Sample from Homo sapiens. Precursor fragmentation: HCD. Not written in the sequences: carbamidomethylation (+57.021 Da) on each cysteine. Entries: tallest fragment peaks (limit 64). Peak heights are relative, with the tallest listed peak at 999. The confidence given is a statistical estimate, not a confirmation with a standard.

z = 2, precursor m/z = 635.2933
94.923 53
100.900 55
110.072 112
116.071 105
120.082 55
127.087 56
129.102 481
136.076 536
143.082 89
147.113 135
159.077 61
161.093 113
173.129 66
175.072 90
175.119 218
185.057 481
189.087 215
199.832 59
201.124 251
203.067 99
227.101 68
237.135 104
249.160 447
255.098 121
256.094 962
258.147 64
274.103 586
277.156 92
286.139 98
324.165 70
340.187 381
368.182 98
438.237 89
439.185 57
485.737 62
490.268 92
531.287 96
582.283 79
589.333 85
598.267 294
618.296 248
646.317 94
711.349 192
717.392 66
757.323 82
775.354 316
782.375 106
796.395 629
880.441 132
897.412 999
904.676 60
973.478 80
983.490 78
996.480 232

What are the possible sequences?
  DSAVN(+0.98)AICYGAK (confidence 0.99)

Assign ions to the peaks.
m/z 129.10: y1-18
m/z 136.08: immonium Y
m/z 147.11: y1
m/z 159.08: internal SA
m/z 175.07: a2
m/z 185.06: b2-18
m/z 201.12: y2-17
m/z 203.07: b2
m/z 256.09: b3-18
m/z 258.15: y3-17
m/z 274.10: b3
m/z 286.14: internal AVN(+0.98)
m/z 438.24: y4
m/z 598.27: y5
m/z 711.35: y6
m/z 897.41: y8
m/z 996.48: y9

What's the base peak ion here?
Assignment for m/z 897.412: y8, i.e. the last 8 residues (NAICYGAK), charge 1+.

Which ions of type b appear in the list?
b2 and b3.

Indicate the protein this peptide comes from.
H/ACA ribonucleoprotein complex subunit DKC1 (DKC1, O60832), residues 303 to 314.

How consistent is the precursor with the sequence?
+1.1 ppm, based on a calculated m/z of 635.2926.